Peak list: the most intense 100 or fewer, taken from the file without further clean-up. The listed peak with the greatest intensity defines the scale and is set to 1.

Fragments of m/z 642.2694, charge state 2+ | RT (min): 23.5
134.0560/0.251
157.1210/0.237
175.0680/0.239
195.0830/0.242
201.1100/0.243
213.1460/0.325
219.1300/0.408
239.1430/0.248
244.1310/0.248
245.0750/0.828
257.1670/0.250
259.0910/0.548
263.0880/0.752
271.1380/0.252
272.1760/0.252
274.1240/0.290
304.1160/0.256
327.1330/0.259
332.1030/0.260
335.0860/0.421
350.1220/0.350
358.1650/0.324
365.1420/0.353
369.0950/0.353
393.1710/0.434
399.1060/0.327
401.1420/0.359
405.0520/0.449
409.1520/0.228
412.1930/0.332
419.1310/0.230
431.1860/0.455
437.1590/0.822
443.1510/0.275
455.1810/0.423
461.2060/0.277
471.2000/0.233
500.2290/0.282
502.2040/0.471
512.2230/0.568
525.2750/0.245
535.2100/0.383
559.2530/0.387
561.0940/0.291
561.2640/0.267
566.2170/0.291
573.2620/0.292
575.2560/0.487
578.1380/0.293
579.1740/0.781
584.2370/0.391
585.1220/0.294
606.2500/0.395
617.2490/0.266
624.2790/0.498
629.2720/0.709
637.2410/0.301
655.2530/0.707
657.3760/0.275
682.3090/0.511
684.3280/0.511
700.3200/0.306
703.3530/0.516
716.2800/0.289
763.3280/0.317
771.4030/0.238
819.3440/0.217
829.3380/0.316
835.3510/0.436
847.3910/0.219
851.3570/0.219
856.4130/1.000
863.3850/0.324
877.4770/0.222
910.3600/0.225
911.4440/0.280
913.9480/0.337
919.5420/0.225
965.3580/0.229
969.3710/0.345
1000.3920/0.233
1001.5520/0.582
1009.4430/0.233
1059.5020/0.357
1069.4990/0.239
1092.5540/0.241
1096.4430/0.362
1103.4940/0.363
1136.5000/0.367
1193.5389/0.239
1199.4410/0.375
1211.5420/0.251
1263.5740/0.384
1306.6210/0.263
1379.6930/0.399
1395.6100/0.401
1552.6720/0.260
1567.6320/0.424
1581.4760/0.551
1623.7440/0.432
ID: EDGDLVAFSSDE [very high, 99%]
Molecular formula: C53H78N12O25
Calculated monoisotopic mass: 1282.5201 Da
Precursor error: +3.2 ppm
Explained intensity: 20%
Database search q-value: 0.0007
Residues whose order the peaks leave open: E1-D2, G3-V6
Peak annotations:
263.0880: y(2)
350.1220: y(3)
437.1590: y(4)
584.2370: y(5)
655.2530: y(6)
245.0750: b(2)
629.2720: b(6)
700.3200: b(7)
847.3910: b(8)
1136.5000: b(11)
332.1030: y(3)-H2O
419.1310: y(4)-H2O
566.2170: y(5)-H2O
637.2410: y(6)-H2O
399.1060: b(4)-H2O
682.3090: b(7)-H2O

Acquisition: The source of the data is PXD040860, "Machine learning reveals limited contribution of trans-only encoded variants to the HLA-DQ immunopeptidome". The biological source of the sample is Homo sapiens. Experimental condition: run type: fraction series; strain: IHW09031; material: HLA-homozygous B lymphoblastoid cells; medium: RPMI with 15% fetal bovine serum and sodium pyruvate; extract: HLA-DQ-bound peptides (SPVL3 antibody affinity eluate); fraction: RP-HPLC fraction 20. Note that the peptides were measured with no protease digestion. Source instrument: TripleTOF 5600.